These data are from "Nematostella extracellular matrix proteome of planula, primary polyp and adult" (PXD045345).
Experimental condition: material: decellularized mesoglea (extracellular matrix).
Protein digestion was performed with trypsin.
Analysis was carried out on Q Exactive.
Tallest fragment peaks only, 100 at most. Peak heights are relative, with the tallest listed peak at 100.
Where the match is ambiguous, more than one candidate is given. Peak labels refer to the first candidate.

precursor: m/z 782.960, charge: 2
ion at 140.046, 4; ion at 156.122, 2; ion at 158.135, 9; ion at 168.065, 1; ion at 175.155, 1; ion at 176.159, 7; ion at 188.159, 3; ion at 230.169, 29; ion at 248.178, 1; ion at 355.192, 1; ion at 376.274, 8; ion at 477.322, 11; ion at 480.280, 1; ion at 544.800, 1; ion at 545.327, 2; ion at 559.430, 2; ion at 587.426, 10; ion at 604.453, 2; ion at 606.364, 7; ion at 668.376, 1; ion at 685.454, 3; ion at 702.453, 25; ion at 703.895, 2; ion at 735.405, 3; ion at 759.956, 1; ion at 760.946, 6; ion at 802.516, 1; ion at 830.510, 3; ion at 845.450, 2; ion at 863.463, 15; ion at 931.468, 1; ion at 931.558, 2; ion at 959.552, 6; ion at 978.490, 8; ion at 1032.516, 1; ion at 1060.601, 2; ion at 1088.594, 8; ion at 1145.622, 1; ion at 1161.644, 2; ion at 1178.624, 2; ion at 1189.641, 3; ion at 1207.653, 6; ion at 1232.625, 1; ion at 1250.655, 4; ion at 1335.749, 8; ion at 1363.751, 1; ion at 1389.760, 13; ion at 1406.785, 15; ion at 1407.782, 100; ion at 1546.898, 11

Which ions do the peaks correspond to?
230.169 -> intact tag, 702.453 -> b2, 863.463 -> y5, 477.322 -> y2, 587.426 -> b1, 1088.594 -> b5, 376.274 -> y1, 978.490 -> y6, 606.364 -> y3, 959.552 -> b4, 735.405 -> y4, 830.510 -> b3, 1189.641 -> b6, 559.430 -> a1, 845.450 -> y5-H2O, 1060.601 -> a5, 1161.644 -> a6, 931.558 -> a4, 544.800 -> b5^2, 802.516 -> a3, 480.280 -> b4^2

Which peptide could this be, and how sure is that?
1) [TMT6plex]-K[TMT6plex]DQEETK[TMT6plex], probability 0.99

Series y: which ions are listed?
y1, y2, y3, y4, y5 and y6.